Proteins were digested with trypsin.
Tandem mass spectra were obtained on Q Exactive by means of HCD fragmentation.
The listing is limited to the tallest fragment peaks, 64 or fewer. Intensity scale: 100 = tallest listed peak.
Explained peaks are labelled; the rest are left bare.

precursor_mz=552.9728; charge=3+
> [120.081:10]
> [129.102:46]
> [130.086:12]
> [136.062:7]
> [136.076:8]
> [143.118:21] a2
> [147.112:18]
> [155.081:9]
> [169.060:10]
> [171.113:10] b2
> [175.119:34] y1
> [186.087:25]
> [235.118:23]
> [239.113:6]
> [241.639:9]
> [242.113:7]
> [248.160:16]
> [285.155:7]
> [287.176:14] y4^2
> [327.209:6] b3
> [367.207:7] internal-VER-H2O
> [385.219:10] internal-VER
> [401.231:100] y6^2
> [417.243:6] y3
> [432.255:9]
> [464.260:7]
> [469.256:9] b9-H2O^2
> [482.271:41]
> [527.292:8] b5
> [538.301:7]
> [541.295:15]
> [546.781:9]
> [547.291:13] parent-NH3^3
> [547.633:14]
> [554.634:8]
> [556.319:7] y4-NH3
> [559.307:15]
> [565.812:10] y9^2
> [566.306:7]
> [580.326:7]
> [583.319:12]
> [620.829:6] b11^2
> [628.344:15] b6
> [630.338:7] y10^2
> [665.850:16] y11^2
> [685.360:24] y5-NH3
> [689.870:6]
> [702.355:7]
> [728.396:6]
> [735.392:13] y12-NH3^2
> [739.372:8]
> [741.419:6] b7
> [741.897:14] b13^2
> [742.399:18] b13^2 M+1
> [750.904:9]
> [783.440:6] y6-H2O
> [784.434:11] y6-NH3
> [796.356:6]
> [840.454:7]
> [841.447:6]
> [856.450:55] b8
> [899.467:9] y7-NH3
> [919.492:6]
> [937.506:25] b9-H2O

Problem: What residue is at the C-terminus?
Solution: Arginine (R)

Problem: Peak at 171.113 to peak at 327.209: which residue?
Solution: The match is arginine (R): gap 156.096, residue mass 156.101.

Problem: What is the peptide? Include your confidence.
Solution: GLRAETLDVERLER, 99%

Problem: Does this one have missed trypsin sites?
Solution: Missed sites: 2, after R3 and R11.

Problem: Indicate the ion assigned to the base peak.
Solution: Peak m/z 401.231 -> y6^2: the last 6 residues (VERLER), charge 2+.

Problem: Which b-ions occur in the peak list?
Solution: b2, b3, b5, b6, b7, b8, b11 and b13.

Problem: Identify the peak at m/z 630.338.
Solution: The ion y10^2 gives the peak at m/z 630.338; it corresponds to the last 10 residues (ETLDVERLER), charge 2+.